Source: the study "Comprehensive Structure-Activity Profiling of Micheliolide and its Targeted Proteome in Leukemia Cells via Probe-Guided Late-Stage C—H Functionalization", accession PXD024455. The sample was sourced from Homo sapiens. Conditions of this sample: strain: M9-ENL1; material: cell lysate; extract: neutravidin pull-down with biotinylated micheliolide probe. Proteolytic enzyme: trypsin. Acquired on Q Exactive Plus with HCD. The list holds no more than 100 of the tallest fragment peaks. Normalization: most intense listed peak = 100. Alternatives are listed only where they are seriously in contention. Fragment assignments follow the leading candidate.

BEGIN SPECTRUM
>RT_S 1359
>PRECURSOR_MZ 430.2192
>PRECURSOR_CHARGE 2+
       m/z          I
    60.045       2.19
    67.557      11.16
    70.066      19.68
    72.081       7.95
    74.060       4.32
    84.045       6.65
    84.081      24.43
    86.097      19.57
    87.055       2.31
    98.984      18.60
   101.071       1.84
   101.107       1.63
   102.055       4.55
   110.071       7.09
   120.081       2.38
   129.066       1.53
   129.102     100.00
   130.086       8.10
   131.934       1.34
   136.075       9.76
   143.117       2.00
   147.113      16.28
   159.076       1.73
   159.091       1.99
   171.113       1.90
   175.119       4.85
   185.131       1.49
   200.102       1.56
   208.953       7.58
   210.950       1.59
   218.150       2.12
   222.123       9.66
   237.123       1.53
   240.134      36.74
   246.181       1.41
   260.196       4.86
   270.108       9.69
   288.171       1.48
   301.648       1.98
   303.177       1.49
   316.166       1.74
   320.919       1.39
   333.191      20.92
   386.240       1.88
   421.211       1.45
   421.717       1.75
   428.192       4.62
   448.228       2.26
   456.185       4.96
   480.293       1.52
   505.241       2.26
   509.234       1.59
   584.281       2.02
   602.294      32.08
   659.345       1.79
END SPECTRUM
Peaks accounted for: imm(P) (70.066), imm(E-H2O) (84.045), imm(K-NH3) (84.081), imm(K) (101.107), a1 (102.055), y1-H2O (129.102), y1-NH3 (130.086), y1 (147.113), imm(W) (159.091), b2-H2O (240.134), internal-PGD (270.108), y5^2 (301.648), y2-NH3 (316.166), y2 (333.191), prec-H2O^2 (421.211), y3 (448.228), internal-PGDW (456.185), y4 (505.241), b5-H2O (509.234), y5-H2O (584.281), y5 (602.294)
Sequence: EKPGDWK, probability 99%
Chemical formula: C39H58N10O12; Theoretical neutral mass: 858.4236 Da; Explained intensity: 67%; Bond coverage: 5 of 6; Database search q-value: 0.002; Observed mass: 858.424 Da